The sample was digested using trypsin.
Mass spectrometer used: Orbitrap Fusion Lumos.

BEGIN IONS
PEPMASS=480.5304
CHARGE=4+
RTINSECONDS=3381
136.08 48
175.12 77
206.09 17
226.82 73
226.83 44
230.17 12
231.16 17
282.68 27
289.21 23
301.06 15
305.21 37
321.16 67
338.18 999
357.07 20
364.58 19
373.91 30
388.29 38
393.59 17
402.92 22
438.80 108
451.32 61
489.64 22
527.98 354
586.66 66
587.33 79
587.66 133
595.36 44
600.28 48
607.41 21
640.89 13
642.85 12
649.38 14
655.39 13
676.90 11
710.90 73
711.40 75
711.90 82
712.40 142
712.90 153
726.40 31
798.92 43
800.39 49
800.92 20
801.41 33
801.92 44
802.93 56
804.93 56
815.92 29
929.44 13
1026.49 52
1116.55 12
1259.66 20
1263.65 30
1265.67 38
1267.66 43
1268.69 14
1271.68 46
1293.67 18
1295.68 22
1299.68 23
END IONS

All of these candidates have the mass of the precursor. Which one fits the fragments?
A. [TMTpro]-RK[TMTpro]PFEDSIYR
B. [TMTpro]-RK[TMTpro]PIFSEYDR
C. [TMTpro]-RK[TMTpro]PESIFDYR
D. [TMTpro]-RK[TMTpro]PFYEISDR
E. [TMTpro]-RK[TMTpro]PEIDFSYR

[TMTpro]-RK[TMTpro]PESIFDYR, candidate C. Matching b and y ions: 6 for A, 5 for B, 11 for C, 4 for D and 8 for E.

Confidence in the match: very high
Assignments: [(175.12, "y1 +R"), (338.18, "y2 +Y"), (600.28, "y4 +FD"), (800.39, "y6 +SI"), (929.44, "y7 +E"), (1026.49, "y8 +P"), (231.16, "b1 2+ +[TMTpro]-R"), (373.91, "b4 3+ +K[TMTpro]PE"), (402.92, "b5 3+ +S"), (489.64, "b7 3+ +IF"), (527.98, "b8 3+ +D"), (321.16, "y2-NH3"), (438.80, "b2-NH3 2+"), (595.36, "b5-NH3 2+"), (136.08, "Y immonium"), (305.21, "tag ion")]